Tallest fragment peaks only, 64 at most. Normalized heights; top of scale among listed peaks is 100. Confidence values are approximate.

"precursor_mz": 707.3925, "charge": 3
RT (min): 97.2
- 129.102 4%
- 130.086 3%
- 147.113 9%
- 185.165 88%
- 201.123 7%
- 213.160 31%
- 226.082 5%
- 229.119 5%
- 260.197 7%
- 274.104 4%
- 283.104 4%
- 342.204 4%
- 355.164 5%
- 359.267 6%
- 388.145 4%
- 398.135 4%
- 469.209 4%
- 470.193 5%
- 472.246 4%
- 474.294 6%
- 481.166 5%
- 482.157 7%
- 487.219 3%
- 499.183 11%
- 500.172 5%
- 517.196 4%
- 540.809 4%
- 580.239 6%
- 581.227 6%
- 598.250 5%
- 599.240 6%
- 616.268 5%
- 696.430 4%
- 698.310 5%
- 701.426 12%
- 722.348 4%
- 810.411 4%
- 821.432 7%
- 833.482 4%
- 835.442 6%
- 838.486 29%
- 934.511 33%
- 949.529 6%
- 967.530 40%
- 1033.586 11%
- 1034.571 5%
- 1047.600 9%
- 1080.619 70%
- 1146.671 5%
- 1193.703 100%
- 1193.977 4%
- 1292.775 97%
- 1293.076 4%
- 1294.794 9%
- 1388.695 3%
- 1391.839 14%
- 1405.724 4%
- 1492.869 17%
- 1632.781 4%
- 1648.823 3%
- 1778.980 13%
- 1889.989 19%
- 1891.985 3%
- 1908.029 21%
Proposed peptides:
1. LVENGDTVVIIEHNLDVIK (99%)
Mods: none
Chemical formula: C94H158N24O31
Monoisotopic mass: 2119.1525 Da
Precursor mass error: +1.5 ppm
Matched intensity: 74%
Cleavages seen: 14 of 18
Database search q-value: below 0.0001
Order not shown by the fragments: L1-V2, N4-D6, N14-L15
Labelled peaks:
ion	m/z
y1	147.113
y2	260.197
y3	359.267
y4	474.294
y6	701.426
y7	838.486
y8	967.530
y9	1080.619
y9++	540.809
y10	1193.703
y11	1292.775
y12	1391.839
y12++	696.430
y13	1492.869
y16	1778.980
y17	1908.029
b2	213.160
b3	342.204
y1-H2O	129.102
y1-NH3	130.086
y8-H2O	949.529
y17-H2O	1889.989
b8-H2O	810.411
a2	185.165
int. TV	201.123
int. VE	229.119
int. GDT	274.104

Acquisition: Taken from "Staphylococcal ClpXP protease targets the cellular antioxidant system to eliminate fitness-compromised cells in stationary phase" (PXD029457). Taxon: Staphylococcus aureus. Peptides were produced with trypsin as the protease. Acquired on Orbitrap Fusion Lumos.